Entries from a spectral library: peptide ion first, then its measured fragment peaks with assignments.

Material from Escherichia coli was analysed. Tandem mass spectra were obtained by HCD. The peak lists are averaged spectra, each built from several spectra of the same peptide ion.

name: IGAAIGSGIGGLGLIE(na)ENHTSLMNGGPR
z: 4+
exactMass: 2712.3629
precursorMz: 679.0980
mz: [197.130,199.182,200.105,201.125,211.110,211.146,213.162,215.141,217.139,226.120,229.120,242.152,243.137,244.132,245.079,245.134,251.152,253.132,272.174,285.194,299.174,300.158,310.215,325.189,339.206,366.216,428.217,453.129,468.249,500.264,524.270,542.349,556.201,578.299,581.364,591.315,621.350,629.352,631.302,637.907,656.813,695.425,699.460,712.326,716.350,721.333,721.834,730.940,731.451,744.386,752.490,757.375,763.378,765.369,777.873,778.375,779.484,781.463,795.402,801.076,817.484,819.427,824.757,830.890,831.418,837.456,846.486,848.446,848.761,861.441,861.767,862.933,863.431,867.444,873.927,874.421,876.466,886.417,895.406,903.498,915.540,925.489,932.467,947.452,948.441,952.453,958.513,959.503,977.496,987.483,988.470,1030.556,1032.569,1046.569,1069.533,1072.542,1106.676,1117.487,1144.569,1159.653]
RelativeIntensity: [53.43,23.04,35.69,58.90,19.29,41.24,30.06,29.26,80.40,60.33,23.04,54.75,17.18,25.13,23.18,35.42,31.65,23.79,23.35,41.53,24.06,35.29,29.08,23.83,16.89,22.40,57.25,73.23,23.18,27.83,20.09,38.16,58.31,67.60,44.61,21.40,31.89,54.81,27.67,51.49,18.36,40.41,75.41,21.22,18.75,34.65,36.56,46.04,34.04,31.76,46.31,26.79,59.21,21.27,39.22,47.24,25.36,59.16,20.65,34.41,21.56,20.57,23.35,19.85,100.00,30.56,26.57,28.62,28.89,18.36,36.59,33.19,51.17,80.08,18.19,22.58,39.01,18.43,27.32,75.31,21.28,23.96,77.96,25.33,23.83,18.56,25.93,32.08,20.05,61.87,37.28,25.97,31.15,30.80,19.88,22.42,24.07,20.23,59.32,20.76]
ion: [null,null,"internal GAA",null,null,null,null,null,null,null,null,"b3",null,null,null,null,null,null,"y2",null,null,null,null,null,null,null,null,null,null,"y5",null,null,null,null,null,null,null,null,"y6",null,"y12²⁺",null,null,null,null,null,null,null,null,"y7",null,null,"y23³⁺",null,null,null,null,null,null,"y24³⁺",null,null,"y25³⁺",null,"y8",null,null,null,null,null,null,null,null,"y27³⁺","y16²⁺","y16²⁺ iso1",null,null,null,null,null,null,"y9",null,null,null,null,null,null,"y19²⁺",null,null,null,null,"y10","y21²⁺",null,null,"y23²⁺",null]
Confidence: confident

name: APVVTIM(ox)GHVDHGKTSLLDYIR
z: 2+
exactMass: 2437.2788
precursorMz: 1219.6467
mz: [120.081,129.103,141.103,147.113,169.098,169.135,173.129,175.120,185.166,186.088,187.145,197.130,199.182,215.140,226.121,227.176,229.156,233.166,240.137,240.171,244.130,250.155,261.128,261.161,268.168,269.125,269.167,272.172,287.135,296.199,314.173,319.200,320.162,326.131,330.178,339.242,355.163,367.236,368.194,379.234,400.220,443.265,450.272,451.269,463.247,489.235,527.288,528.289,530.296,540.239,566.295,581.332,596.331,639.327,651.861,652.357,679.381,694.864,709.381,758.914,762.394,784.757,807.911,808.426,819.426,827.440,827.947,855.958,856.458,879.501,890.467,904.304,904.703,912.459,921.478,935.463,947.020,947.510,978.017,980.545,1003.533,1019.546,1028.543,1049.506,1069.066,1076.527,1078.078,1102.555,1118.581,1120.559,1127.618,1165.661,1231.657,1290.638,1302.723,1388.727,1389.706,1417.759,1418.735,1516.792]
RelativeIntensity: [11.01,19.70,53.61,6.91,92.24,37.08,9.78,21.91,6.11,8.01,7.97,35.13,15.77,7.17,14.76,10.45,38.77,6.34,7.21,6.61,13.40,6.67,6.29,9.72,62.35,14.56,6.62,9.31,11.35,25.95,7.32,7.48,12.65,6.74,9.70,19.56,8.87,22.51,10.60,7.93,12.34,6.28,9.19,43.48,5.87,16.08,15.42,28.76,16.93,5.99,5.88,9.93,8.29,8.90,10.71,11.21,7.51,18.09,11.08,5.89,6.55,5.85,8.62,100.00,37.55,13.10,14.90,24.07,33.54,15.17,33.30,6.28,7.39,9.03,57.91,21.80,15.87,19.69,34.89,28.34,11.59,13.23,86.04,10.77,9.93,6.48,51.12,7.03,26.95,7.98,25.71,26.46,26.81,6.09,31.69,6.01,7.46,20.29,12.29,9.33]
ion: [null,null,"a2",null,"b2",null,null,"y1",null,null,null,null,null,null,null,null,null,null,null,"a3",null,"b3-H2O",null,null,"b3",null,"b3 iso1",null,null,"internal PVV",null,null,null,null,null,"a4",null,"b4",null,null,null,null,"b5-H2O","y3",null,null,null,null,null,null,"y4",null,null,null,"y11²⁺","y11²⁺ iso1","y5",null,"y12²⁺","y13²⁺",null,null,null,null,null,"y14²⁺","y14²⁺ iso1","y15²⁺","y15²⁺ iso1","y7",null,null,null,null,null,null,null,null,null,"y8","b10-H2O",null,null,null,null,null,null,null,"b11-H2O",null,null,"y10",null,null,"y11",null,null,"y12",null,null]
Confidence: confident

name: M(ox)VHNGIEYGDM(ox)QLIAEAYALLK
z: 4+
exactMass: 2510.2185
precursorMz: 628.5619
mz: [228.136,229.157,230.115,244.130,245.114,251.152,260.108,260.199,296.198,299.174,312.156,331.162,336.120,342.184,367.236,373.284,384.264,394.232,395.268,412.259,425.269,444.321,496.323,506.227,506.309,507.314,519.293,566.744,583.327,595.219,607.378,608.363,610.326,620.317,626.347,632.267,640.778,666.364,668.320,678.426,683.882,685.414,687.790,696.294,696.795,707.415,708.408,725.425,730.829,733.383,740.423,744.327,752.834,753.332,775.939,795.398,797.365,807.467,810.424,813.476,827.435,829.431,832.445,832.945,833.445,838.414,878.505,881.481,889.509,898.547,926.500,942.514,957.508,960.424,991.592,1009.475,1010.502,1017.459,1055.613,1056.594,1057.538,1059.088,1104.677,1132.478,1134.472,1144.158,1144.643,1154.670,1219.636,1232.726,1263.510,1264.543,1289.715,1307.734,1366.759,1391.595,1392.573,1393.600,1504.676,1505.656]
RelativeIntensity: [36.08,8.43,14.11,12.55,68.80,6.89,16.78,11.71,11.82,67.14,6.07,7.55,11.76,6.21,8.73,9.89,10.57,6.98,10.41,7.08,11.51,12.92,5.77,5.68,6.26,9.89,5.83,27.59,42.63,6.05,15.62,8.43,6.87,7.95,9.96,9.19,8.87,19.03,17.66,17.72,54.59,6.10,6.97,17.02,17.41,17.68,9.42,17.96,6.10,11.80,11.11,5.65,12.51,18.66,12.52,6.83,33.35,36.08,6.08,8.90,100.00,8.67,47.66,54.88,80.03,6.84,90.62,7.01,40.77,13.37,5.95,9.69,6.70,13.51,66.99,12.14,5.77,8.20,12.88,7.76,18.31,11.21,34.42,50.98,13.12,5.67,8.40,6.96,12.08,8.86,14.83,12.73,5.67,12.71,93.02,14.87,13.22,8.43,7.37,7.75]
ion: [null,null,null,null,null,null,null,"y2",null,null,null,null,"internal YGD",null,null,"y3",null,null,null,null,null,"y4",null,null,null,null,null,"b10²⁺",null,null,"y5","y11-NH3²⁺",null,null,null,null,null,null,"b6","y6",null,null,null,null,null,null,null,null,null,null,null,null,null,null,null,null,"b7","y7",null,null,null,null,null,null,null,null,"y8",null,null,null,null,null,null,"b8","y9",null,null,"b9",null,null,null,null,"y10","b10",null,null,null,null,null,"y11",null,null,null,null,null,null,null,null,null,null]
Confidence: fairly confident

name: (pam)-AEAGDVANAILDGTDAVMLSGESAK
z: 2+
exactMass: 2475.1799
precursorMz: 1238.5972
mz: [175.120,201.088,244.131,261.162,272.127,300.119,301.190,305.183,316.153,318.132,343.163,365.221,374.244,384.154,389.205,426.164,444.176,489.243,491.252,497.234,518.248,525.235,543.246,557.260,578.285,583.326,614.284,625.330,640.294,643.347,656.345,658.309,676.314,691.367,711.297,717.357,728.329,742.347,744.364,753.385,762.370,771.387,774.388,782.341,789.399,799.366,822.412,827.433,830.436,831.398,845.412,873.428,882.424,900.442,912.449,918.450,921.480,944.474,986.494,992.515,994.588,995.506,1004.494,1013.517,1019.553,1023.505,1031.539,1107.532,1133.537,1142.510,1203.092,1226.682,1263.672,1265.614,1282.703,1289.632,1339.767,1340.751,1380.645,1418.696,1426.799,1493.734,1495.711,1515.729,1525.829,1527.807,1534.746,1554.824,1582.878,1606.802,1628.824,1630.837,1677.841,1678.865,1757.856,1791.912,1793.861,1862.949,1863.923,1870.938]
RelativeIntensity: [4.91,7.47,6.47,6.35,6.23,4.87,10.47,6.03,5.11,8.33,5.45,6.22,5.01,5.50,5.32,4.73,6.74,4.59,11.40,6.41,6.80,6.72,10.64,4.84,21.25,9.15,7.60,6.62,10.09,87.45,8.21,10.26,5.28,13.32,5.43,6.57,6.12,9.14,9.44,9.42,4.64,16.25,38.77,9.04,6.55,18.12,23.50,44.90,4.95,10.71,6.35,7.74,7.35,13.01,11.74,10.86,7.31,4.64,4.78,9.17,10.25,8.12,8.28,11.10,12.43,4.81,11.47,9.88,11.16,5.34,5.43,100.00,9.71,30.74,11.51,7.87,10.25,6.77,22.71,4.84,41.87,43.85,8.64,97.17,14.72,4.85,4.61,5.12,5.95,16.83,17.20,5.19,11.11,8.67,19.90,14.86,4.97,15.21,6.41,8.23]
ion: [null,null,"a2",null,"b2",null,null,"y3",null,null,"b3",null,null,null,null,null,null,null,"y5",null,null,null,null,null,"y6",null,"b6",null,null,null,null,null,null,"y7",null,null,null,null,null,null,null,null,null,"b8-NH3",null,"b8","y8",null,"y17-H2O²⁺",null,null,null,null,null,null,null,"y9",null,null,"y10",null,null,null,null,null,null,null,"y11",null,null,null,null,null,"y13",null,null,null,null,"y14",null,null,"y15",null,null,null,null,null,null,null,"y16",null,null,"y17","y17 iso1",null,"y18",null,"y19","y19 iso1",null]
Confidence: confident

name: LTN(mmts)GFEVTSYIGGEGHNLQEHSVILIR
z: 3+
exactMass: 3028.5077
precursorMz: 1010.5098
mz: [211.145,212.104,215.140,216.099,226.119,229.156,230.115,240.135,244.130,258.145,273.120,288.205,312.156,319.141,329.183,341.183,354.177,365.220,375.165,376.174,386.204,392.192,401.288,429.211,448.182,467.251,514.372,532.207,549.232,576.277,700.472,758.933,837.529,851.456,851.956,871.463,871.953,879.967,880.471,911.513,936.512,937.013,966.571,967.568,1018.042,1018.543,1053.053,1053.542,1061.549,1062.059,1094.615,1103.569,1112.095,1112.586,1161.612,1162.123,1163.589,1207.710,1208.703,1217.635,1226.135,1226.645,1266.819,1300.175,1320.181,1321.752,1322.762,1328.687,1385.698,1436.234,1436.711,1515.841,1516.831,1758.921,1759.916,1873.000]
RelativeIntensity: [6.59,6.71,12.79,11.14,6.91,18.13,10.10,8.49,15.21,9.10,13.15,7.42,5.35,6.92,6.75,5.01,7.03,7.75,11.53,4.86,6.64,7.61,13.38,39.31,6.62,8.94,8.67,6.50,7.65,8.54,10.23,9.78,14.99,9.58,13.99,10.35,5.83,26.21,57.42,6.61,19.55,37.11,10.28,12.71,15.30,30.00,7.86,8.38,13.18,48.06,12.24,11.68,31.34,100.00,13.49,52.77,10.21,7.33,8.71,18.03,12.85,57.20,14.02,18.61,6.89,12.32,12.34,28.26,12.03,8.30,8.47,10.17,13.03,13.62,19.17,9.00]
ion: [null,null,"b2",null,null,null,null,null,null,null,null,"y2",null,null,null,null,null,null,"b3","b3 iso1",null,null,"y3",null,null,null,"y4",null,null,null,"y6",null,"y7","y15²⁺","y15²⁺ iso1","y16-NH3²⁺","y16-NH3²⁺ iso1","y16²⁺",null,null,"y17²⁺","y17²⁺ iso1","y8",null,"y18²⁺","y18²⁺ iso1","y19-NH3²⁺","y19-NH3²⁺ iso1","y19²⁺",null,"y9","y20-NH3²⁺","y20²⁺",null,"y21²⁺",null,null,"y10","y10 iso1","y22-NH3²⁺","y22²⁺",null,null,null,null,"y11","y11 iso1",null,null,null,null,"y13","y13 iso1","y16","y16 iso1",null]
Confidence: confident